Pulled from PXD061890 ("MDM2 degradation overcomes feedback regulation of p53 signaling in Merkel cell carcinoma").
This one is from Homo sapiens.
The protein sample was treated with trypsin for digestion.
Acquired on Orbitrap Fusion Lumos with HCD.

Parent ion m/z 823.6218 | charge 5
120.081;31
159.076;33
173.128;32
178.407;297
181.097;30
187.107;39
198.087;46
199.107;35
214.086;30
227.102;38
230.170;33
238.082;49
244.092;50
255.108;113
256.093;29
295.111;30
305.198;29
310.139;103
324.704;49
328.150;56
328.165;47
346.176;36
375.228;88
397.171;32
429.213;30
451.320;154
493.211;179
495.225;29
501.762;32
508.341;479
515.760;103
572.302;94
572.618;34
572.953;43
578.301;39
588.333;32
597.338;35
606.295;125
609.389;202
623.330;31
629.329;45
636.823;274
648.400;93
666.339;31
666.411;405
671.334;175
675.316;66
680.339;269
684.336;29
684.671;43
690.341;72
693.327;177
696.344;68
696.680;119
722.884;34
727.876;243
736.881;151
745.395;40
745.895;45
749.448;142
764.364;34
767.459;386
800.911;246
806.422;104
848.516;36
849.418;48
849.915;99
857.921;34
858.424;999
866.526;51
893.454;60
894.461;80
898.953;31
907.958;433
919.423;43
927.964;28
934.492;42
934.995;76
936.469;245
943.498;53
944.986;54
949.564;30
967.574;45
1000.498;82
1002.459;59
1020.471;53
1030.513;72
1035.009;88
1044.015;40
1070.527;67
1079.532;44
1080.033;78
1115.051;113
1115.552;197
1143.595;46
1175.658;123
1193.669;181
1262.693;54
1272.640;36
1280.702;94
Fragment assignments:
858.424	b13²⁺
508.341	y2
907.958	b14²⁺
666.411	y4
767.459	y5
636.823	b9²⁺
680.339	b10²⁺
800.911	b12²⁺
936.469	b15²⁺
727.876	b11-H2O²⁺
609.389	y3
1115.552	b19²⁺+i
1193.669	y9
493.211	int(PTFM[Oxidation])
693.327	int(PTFM[Oxidation]IS)
671.334	b10-H2O²⁺
451.320	y1
736.881	b11²⁺
749.448	y5-H2O
606.295	int(PTFM[Oxidation]I)
1175.658	y9-H2O
1115.051	b19²⁺
806.422	b5
515.760	b7²⁺
310.139	int(PET-H2O)
849.915	b13-NH3²⁺
572.302	b8²⁺
1280.702	y10
648.400	y4-H2O
1035.009	b17-H2O²⁺
375.228	y5-H2O²⁺
1000.498	b16²⁺
1080.033	b18²⁺+i
934.995	y15-H2O²⁺+i
1030.513	b7
1070.527	b18-H2O²⁺
893.454	b6
328.150	int(PET)
1262.693	y10-H2O
943.498	y15²⁺
866.526	y6
244.092	int(QD)
324.704	y4-H2O²⁺
849.418	b13-H2O²⁺
328.165	int(PTF-H2O)
1143.595	b8
967.574	y7
1079.532	b18²⁺
934.492	y15-H2O²⁺
1044.015	b17²⁺
227.102	int(PE)
848.516	y6-H2O
346.176	int(PTF)
1272.640	b9
597.338	y9²⁺
199.107	int(PT)
159.076	int(SA)
588.333	y9-H2O²⁺
120.081	F immonium
898.953	b14-H2O²⁺
295.111	int(FM[Oxidation])
181.097	int(PT-H2O)
949.564	y7-H2O
305.198	y3²⁺
495.225	int(FM[Oxidation]IS)
927.964	b15-NH3²⁺
Best candidate: [TMTpro]-GISEDSHLESLQDVGQSAAPTFM[Oxidation]ISPETVTGTGK[TMTpro] (prob. 0.99)
Modifications: a TMTpro tag on the N-terminus, oxidation on M23 and a TMTpro tag on K34; Mass error: +0.4 ppm; Explained intensity: 82%; Source protein: Microtubule-associated protein 4 (MAP4, P27816); Position in protein: 600-633; Organism: Homo sapiens; Measured neutral mass: 4113.073 Da